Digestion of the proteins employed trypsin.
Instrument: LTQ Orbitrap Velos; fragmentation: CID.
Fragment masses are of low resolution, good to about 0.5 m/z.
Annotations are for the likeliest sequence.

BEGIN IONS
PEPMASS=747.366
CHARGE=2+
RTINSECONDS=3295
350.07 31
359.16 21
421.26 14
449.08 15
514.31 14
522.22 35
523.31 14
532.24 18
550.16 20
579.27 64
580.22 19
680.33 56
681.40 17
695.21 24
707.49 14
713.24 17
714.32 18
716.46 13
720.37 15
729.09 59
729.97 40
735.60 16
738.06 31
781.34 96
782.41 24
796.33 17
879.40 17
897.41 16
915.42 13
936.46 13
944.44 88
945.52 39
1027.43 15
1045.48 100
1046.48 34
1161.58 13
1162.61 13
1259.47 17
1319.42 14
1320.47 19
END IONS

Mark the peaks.
359.16: y3, 522.22: y4, 579.27: y5, 680.33: y6, 781.34: y7, 944.44: y8, 1045.48: y9, 1259.47: y11, 350.07: b3, 449.08: b4, 550.16: b5, 713.24: b6, 915.42: b8, 1319.42: b12, 1027.43: y9-H2O, 514.31: y9-H2O 2+, 532.24: b5-H2O, 695.21: b6-H2O, 796.33: b7-H2O, 897.41: b8-H2O, 738.06: prec-H2O 2+, 580.22: y5 iso1, 681.40: y6 iso1, 782.41: y7 iso1, 945.52: y8 iso1, 1046.48: y9 iso1

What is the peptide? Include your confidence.
SFDVTYTTGYAIR
Conf.: 0.99
Alternative assignments: none

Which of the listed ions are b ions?
b3, b4, b5, b6, b8 and b12.

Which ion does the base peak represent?
m/z 1045.48, ion y9, the last 9 residues (TYTTGYAIR), charge 1+.

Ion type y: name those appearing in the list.
y3, y4, y5, y6, y7, y8, y9 and y11.

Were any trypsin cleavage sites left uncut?
None present.